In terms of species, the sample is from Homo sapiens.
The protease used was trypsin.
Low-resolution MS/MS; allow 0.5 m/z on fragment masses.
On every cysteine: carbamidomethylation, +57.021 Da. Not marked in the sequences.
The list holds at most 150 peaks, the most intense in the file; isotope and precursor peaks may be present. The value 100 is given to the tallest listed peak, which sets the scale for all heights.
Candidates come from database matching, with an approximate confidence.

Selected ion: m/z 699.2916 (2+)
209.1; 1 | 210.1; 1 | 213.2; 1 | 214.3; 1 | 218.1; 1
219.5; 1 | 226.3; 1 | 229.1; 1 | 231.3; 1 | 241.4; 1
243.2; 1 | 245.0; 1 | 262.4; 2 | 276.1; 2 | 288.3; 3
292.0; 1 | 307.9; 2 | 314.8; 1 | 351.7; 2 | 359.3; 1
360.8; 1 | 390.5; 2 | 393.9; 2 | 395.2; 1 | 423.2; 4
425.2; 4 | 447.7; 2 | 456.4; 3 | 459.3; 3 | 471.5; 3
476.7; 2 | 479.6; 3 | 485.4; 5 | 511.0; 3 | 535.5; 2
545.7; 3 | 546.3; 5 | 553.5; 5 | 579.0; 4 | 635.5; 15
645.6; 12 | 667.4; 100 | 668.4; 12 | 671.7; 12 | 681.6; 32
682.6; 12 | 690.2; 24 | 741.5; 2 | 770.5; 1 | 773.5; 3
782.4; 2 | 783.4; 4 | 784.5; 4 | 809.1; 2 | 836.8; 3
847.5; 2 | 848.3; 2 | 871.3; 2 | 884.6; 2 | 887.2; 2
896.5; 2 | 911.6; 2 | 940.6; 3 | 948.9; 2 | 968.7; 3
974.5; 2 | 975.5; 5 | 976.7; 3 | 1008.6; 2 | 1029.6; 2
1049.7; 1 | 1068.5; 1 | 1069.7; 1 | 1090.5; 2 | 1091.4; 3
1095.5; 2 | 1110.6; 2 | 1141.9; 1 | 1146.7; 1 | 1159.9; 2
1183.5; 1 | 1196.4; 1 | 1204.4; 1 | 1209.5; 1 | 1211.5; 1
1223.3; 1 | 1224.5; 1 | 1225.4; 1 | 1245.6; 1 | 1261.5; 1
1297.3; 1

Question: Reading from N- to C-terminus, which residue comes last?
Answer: R, that is, arginine.

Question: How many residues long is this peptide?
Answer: Peptide length = 10 residues.

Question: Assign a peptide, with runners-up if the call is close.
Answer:
  FCDQM[Oxidation]M[Oxidation]QHLR, 0.99

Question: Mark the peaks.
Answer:
- 288.3: y2
- 425.2: y3
- 553.5: y4
- 847.5: y6
- 975.5: y7
- 545.7: y8++
- 423.2: b3
- 690.2: parent-H2O++